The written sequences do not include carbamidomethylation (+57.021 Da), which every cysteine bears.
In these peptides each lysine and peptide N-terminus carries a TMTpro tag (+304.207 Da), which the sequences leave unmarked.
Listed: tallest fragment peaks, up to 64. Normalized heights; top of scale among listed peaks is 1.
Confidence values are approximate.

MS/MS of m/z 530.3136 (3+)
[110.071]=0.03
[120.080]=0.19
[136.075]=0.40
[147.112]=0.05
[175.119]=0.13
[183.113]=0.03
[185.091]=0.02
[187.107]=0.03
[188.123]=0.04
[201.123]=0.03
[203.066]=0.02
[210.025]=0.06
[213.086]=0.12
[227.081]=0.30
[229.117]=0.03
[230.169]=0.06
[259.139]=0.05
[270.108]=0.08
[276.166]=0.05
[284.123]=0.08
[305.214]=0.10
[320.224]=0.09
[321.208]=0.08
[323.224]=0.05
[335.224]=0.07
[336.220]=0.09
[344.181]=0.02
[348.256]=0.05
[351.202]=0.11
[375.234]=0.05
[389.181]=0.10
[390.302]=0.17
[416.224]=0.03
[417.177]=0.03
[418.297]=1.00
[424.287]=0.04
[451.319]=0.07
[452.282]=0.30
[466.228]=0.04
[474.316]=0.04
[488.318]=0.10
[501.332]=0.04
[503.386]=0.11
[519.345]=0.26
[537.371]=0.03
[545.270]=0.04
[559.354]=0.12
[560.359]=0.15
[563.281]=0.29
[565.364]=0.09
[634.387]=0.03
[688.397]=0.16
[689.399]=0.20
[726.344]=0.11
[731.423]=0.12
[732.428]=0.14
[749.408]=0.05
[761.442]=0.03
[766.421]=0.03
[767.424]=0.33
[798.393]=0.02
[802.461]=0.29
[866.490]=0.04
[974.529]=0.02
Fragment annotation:
175.119 → y1 +R
276.166 → y2 +T
375.234 → y3 +V
188.123 → y3++
488.318 → y4 +L
559.354 → y5 +A
688.397 → y6 +E
418.297 → b1 +L
519.345 → b2 +T
731.423 → b4 +PD
802.461 → b5 +A
259.139 → y2-NH3
501.332 → b2-H2O
390.302 → a1
284.123 → int(PDA)
305.214 → intact tag
Call: LTPDAVEALVTR
Probability: 99%
Lower-ranked matches: nothing close
Elemental formula: C64[13C]7H122N16[15N]2O22
Calculated mass: 1587.9157 Da
Precursor error: +2.1 ppm
Share of listed intensity explained: 39%
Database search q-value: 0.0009
Order taken from the database: P3-D4

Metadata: Digested with trypsin. The data come from Orbitrap Exploris 480. The peak lists were processed by MaxQuant, which moves fragments of known charge to their 1+ m/z.